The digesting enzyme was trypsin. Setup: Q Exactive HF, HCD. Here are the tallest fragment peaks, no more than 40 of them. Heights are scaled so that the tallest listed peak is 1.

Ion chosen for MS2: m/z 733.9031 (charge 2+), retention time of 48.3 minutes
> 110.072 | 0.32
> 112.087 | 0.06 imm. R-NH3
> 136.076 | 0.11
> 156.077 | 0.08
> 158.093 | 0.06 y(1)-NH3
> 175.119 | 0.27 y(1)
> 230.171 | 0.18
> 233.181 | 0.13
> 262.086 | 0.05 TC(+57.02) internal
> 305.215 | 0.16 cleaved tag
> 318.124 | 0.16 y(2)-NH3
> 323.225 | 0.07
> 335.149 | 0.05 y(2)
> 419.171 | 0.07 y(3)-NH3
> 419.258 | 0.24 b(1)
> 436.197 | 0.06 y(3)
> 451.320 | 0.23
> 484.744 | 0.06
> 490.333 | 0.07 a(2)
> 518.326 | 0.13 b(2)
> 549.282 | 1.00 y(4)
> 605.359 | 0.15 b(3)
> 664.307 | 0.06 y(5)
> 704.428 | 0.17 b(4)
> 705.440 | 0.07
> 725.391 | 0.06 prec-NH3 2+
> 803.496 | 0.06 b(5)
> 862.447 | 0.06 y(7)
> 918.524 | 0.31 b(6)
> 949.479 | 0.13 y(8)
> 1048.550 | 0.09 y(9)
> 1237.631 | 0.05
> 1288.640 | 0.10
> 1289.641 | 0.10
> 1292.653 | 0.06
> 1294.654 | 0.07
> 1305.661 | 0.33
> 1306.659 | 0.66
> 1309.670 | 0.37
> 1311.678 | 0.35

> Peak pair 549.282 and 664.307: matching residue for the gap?
Taking the difference yields 115.025, in agreement with aspartate (D), residue mass 115.027.

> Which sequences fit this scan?
1. (+304.21)-NVSVVDLTC(+57.02)R 99%

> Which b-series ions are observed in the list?
b1, b2, b3, b4, b5 and b6.

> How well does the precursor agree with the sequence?
m/z (calc) = 733.9015; error = +2.2 ppm.

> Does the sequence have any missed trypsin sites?
The peptide contains none.

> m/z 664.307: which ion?
m/z 664.307 is assigned as y(5), that is, the last 5 residues (DLTCR), charge 1+.